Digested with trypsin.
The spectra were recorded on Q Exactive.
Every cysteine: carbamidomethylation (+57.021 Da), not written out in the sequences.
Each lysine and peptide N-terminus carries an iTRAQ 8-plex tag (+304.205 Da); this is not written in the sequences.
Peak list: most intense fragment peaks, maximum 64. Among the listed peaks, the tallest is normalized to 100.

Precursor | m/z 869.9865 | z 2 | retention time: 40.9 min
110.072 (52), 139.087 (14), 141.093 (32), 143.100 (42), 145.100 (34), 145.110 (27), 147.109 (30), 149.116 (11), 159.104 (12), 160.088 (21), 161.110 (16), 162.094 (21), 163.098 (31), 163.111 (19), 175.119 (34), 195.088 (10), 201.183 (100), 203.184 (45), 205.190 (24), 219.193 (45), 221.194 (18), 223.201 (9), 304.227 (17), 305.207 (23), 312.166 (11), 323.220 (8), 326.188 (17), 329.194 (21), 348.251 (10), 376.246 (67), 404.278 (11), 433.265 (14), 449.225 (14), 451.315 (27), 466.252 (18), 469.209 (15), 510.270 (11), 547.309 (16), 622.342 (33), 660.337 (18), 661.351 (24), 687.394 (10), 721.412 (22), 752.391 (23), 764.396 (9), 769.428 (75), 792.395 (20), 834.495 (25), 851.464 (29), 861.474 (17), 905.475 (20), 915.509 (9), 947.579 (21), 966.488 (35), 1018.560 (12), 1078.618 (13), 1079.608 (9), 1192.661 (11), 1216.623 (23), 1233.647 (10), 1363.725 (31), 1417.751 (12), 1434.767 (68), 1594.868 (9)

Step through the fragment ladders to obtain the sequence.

Precursor (2+) at m/z 869.9865: neutral mass 1737.958 Da.

Reading the y ions from the C-terminus, with water plus a proton (19.018) as the start:
y1 175.119: +156.101 = R
y3 329.194: +154.075 = possibly G + P
y4 466.252: +137.058 = H
y? 622.342: +156.090 = possibly R, or G + V
y? 721.412: +99.070 = V
y? 834.495: +113.083 = L/I
y? 947.579: +113.084 = L/I
y? 1078.618: +131.039 = M
y? 1192.661: +114.043 = N
y? 1363.725: +171.064 = possibly G + N
Final y -> MH+: 375.24 = A with the terminal +304.21

b ladder (N-terminus first), start = proton (1.007):
b1 376.246: +375.239 = A with the terminal +304.21
b2 433.265: +57.019 = G
b3 547.309: +114.044 = N
b4 661.351: +114.042 = N
b5 792.395: +131.044 = M
b6 905.475: +113.080 = L/I
b7 1018.560: +113.085 = L/I

These singly charged ions give only part of the sequence: AGNNMLLV[156.090 Da]H[154.075 Da]R. L is written for L/I.

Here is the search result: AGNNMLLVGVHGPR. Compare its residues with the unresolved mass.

The gap of 156.090 is GV, calculated 156.090.
The gap of 154.075 is GP, calculated 154.074.
Peptide mass: 1737.962 Da (calculated).

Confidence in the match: 99%
Marked peaks: 110.072 imm(H), 175.119 y1, 312.166 y3-NH3, 329.194 y3, 348.251 a1, 376.246 b1, 433.265 b2, 449.225 y4-NH3, 466.252 y4, 547.309 b3, 622.342 y6, 661.351 b4, 721.412 y7, 764.396 a5, 792.395 b5, 834.495 y8, 861.474 precursor-NH3(2+), 905.475 b6, 947.579 y9, 1018.560 b7, 1078.618 y10, 1192.661 y11, 1363.725 y13